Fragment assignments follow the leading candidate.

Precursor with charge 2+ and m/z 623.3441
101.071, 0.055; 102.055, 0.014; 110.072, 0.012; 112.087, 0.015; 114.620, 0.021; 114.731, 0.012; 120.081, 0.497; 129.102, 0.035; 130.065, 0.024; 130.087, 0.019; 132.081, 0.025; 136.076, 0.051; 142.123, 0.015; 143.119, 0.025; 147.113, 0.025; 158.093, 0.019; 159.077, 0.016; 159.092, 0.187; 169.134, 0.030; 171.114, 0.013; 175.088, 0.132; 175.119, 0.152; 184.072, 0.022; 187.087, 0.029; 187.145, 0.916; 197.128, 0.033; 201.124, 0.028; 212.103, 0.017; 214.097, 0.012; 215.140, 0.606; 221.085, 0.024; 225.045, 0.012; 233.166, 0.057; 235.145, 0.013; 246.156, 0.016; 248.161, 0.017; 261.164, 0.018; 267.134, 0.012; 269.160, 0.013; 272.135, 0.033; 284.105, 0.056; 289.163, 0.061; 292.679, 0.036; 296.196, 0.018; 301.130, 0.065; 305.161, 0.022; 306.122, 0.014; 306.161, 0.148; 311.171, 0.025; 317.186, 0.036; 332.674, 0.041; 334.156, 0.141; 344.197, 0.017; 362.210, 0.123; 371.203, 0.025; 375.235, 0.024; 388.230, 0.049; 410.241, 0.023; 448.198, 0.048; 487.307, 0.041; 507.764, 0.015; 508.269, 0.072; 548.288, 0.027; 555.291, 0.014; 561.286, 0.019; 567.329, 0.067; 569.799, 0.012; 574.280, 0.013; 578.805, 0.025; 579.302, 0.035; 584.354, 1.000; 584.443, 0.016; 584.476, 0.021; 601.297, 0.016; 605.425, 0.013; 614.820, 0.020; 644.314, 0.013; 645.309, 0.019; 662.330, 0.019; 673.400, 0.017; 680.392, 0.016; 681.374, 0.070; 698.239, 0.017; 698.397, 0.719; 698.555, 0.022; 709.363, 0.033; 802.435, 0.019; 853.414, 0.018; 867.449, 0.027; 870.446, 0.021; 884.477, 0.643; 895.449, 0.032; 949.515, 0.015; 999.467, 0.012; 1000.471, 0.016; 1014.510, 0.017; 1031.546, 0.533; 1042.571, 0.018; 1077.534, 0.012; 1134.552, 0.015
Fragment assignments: y(1) +R (175.119), y(2) +N (289.163), y(3) +V (388.230), y(5) +PV (584.354), y(5)++ (292.679), y(6) +N (698.397), y(7) +W (884.477), y(8) +F (1031.546), b(2) +TL (215.140), b(3) +F (362.210), b(4) +W (548.288), b(5) +N (662.330), y(1)-NH3 (158.093), y(2)-NH3 (272.135), y(3)-NH3 (371.203), y(5)-NH3 (567.329), y(6)-NH3 (681.374), y(7)-NH3 (867.449), y(8)-NH3 (1014.510), y(8)-NH3++ (507.764), b(2)-H2O (197.128), b(3)-H2O (344.197), b(5)-NH3 (645.309), a(2) (187.145), internal NP (212.103), internal PVV (296.196), internal WN (301.130), internal FW-CO (306.161), internal NPV (311.171), internal FW (334.156), internal NPVV (410.241), internal FWN (448.198), internal LFWN (561.286), immonium R-NH3 (112.087), immonium F (120.081), immonium W (159.092)
Matches:
1. TLFWNPVVNR	99%
Chemical formula: C59H88N16O14
Error: +5.7 ppm
Protein: Cytochrome c oxidase subunit 13, mitochondrial (COX13, P32799)
Neutral mass: 1244.674 Da
Residues the ladder does not order: T1-L2, P6-V7

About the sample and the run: The sample was taken from Saccharomyces cerevisiae. Sample conditions: material: mitochondria; genotype: wild type; method: Orbitrap Exploris 480, DDA positive mode. Proteins were digested with trypsin. Fragment ions were generated by HCD.